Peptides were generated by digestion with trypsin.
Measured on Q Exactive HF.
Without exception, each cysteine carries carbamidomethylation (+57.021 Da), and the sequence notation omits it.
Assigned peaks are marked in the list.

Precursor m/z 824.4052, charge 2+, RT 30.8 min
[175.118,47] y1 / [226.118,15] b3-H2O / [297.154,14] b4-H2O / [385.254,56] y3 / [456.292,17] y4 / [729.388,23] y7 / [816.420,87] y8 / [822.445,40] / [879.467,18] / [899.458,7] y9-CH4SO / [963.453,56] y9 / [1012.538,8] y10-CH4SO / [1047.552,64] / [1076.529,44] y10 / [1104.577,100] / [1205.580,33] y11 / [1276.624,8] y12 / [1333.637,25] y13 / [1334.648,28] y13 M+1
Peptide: GVSAGAELM(+15.99)SGSEAPIR
Match confidence: almost certain
Other possibilities: none
Mods: oxidation on M9; Intensity explained: 68%; Bonds covered: 10 of 16; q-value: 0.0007; Measured neutral mass: 1646.796 Da